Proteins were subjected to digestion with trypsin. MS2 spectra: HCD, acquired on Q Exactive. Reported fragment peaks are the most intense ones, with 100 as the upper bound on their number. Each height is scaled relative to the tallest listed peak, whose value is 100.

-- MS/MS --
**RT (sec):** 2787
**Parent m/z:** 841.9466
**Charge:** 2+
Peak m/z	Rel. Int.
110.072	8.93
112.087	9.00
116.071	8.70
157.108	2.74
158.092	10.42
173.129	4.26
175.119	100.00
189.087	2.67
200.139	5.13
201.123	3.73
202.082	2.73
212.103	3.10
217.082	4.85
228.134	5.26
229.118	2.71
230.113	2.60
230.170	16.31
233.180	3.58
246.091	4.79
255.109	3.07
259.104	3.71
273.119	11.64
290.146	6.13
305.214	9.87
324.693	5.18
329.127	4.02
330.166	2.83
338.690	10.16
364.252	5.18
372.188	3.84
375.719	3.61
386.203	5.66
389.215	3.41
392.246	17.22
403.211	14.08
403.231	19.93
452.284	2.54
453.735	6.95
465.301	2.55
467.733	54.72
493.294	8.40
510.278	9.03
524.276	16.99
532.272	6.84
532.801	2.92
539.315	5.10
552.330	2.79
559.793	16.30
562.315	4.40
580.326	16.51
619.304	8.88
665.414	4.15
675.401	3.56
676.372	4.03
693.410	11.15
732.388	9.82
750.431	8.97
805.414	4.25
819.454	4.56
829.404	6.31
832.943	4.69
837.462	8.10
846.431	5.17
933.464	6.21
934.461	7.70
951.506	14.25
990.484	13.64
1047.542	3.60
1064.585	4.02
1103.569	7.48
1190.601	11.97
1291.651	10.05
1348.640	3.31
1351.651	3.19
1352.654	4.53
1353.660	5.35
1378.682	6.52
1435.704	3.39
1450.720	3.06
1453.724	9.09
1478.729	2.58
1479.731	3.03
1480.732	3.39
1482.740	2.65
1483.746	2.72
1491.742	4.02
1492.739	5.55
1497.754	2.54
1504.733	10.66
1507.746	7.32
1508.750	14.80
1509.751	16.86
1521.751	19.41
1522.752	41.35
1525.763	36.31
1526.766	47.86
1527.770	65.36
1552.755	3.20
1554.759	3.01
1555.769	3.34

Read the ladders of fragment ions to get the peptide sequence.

The precursor ion at m/z 841.9466 carries charge 2+, so its neutral mass is 1681.879 Da.

Series: y; read from: C-terminus; start: water plus a proton (19.018):
y1 175.119: +156.101 = R
y2 290.146: +115.027 = D
y3 403.231: +113.085 = L/I
y4 532.272: +129.041 = E
y5 619.304: +87.032 = S
y6 732.388: +113.084 = L/I
y7 846.431: +114.043 = N
y8 933.464: +87.033 = S
y9 990.484: +57.020 = G
y10 1103.569: +113.085 = L/I
y11 1190.601: +87.032 = S
y12 1291.651: +101.050 = T
From the end of the y ladder to the whole peptide (MH+): 391.23 = S with the terminal +304.21

b ions, from the N-terminus, starting at a proton (1.007):
b1 392.246: +391.239 = S with the terminal +304.21
b2 493.294: +101.048 = T
b3 580.326: +87.032 = S
b4 693.410: +113.084 = L/I
b5 750.431: +57.021 = G
b6 837.462: +87.031 = S
b7 951.506: +114.044 = N
b8 1064.585: +113.079 = L/I

Matched to (+304.21)-STSLGSNLSELDR, 1681.881 Da calc. The masses do not tell L from I, so that choice is not read from the ladders.

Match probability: 0.99
Identified fragments: Imm-R-NH3 112.087 | y1-H2O 157.108 | y1-NH3 158.092 | y1 175.119 | int(GSN) 259.104 | y2-NH3 273.119 | y2 290.146 | cleaved tag 305.214 | int(LSE) 330.166 | a1 364.252 | int(LGSN) 372.188 | y3-NH3 386.203 | b1 392.246 | y3 403.231 | a2 465.301 | b2 493.294 | y4 532.272 | a3 552.330 | b3-H2O 562.315 | b3 580.326 | y5 619.304 | a4 665.414 | b4-H2O 675.401 | b4 693.410 | y6 732.388 | b5 750.431 | b6-H2O 819.454 | y7-NH3 829.404 | precursor-H2O++ 832.943 | b6 837.462 | y7 846.431 | y8 933.464 | b7 951.506 | y9 990.484 | b8 1064.585 | y10 1103.569 | y11 1190.601 | y12 1291.651 | b12-NH3 1491.742 | b12-NH3 isotope 1492.739